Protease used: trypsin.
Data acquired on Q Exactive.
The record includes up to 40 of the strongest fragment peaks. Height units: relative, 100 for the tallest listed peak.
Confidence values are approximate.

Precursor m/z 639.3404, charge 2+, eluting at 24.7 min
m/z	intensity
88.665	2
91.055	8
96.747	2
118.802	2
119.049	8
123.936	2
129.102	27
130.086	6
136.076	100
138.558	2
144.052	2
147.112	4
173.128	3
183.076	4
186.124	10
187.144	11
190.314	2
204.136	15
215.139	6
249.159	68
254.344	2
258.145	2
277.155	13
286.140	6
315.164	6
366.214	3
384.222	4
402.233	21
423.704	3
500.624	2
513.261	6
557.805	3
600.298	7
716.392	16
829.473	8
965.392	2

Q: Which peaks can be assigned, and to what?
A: y1 = 147.11, y2 = 204.14, y4 = 402.23, y7 = 716.39, y8 = 829.47, y11^2 = 557.81, b2 = 277.16, y1-H2O = 129.10, y1-NH3 = 130.09, y2-H2O = 186.12, y4-H2O = 384.22, y5-H2O = 513.26, a2 = 249.16, int(KE) = 258.15, int(LGD) = 286.14, int(GKE) = 315.16, Y immonium = 136.08

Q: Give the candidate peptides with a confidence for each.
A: YLGDIGKEPTGK, probability 99%

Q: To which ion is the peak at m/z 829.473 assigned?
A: You are looking at y8 at m/z 829.473, which corresponds to the last 8 residues (IGKEPTGK), charge 1+.

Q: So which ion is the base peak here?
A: m/z 136.076 = Y immonium; the immonium ion of tyrosine.

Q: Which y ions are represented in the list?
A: y1, y2, y4, y7, y8 and y11.

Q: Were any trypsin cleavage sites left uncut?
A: Missed sites: 1, after K7.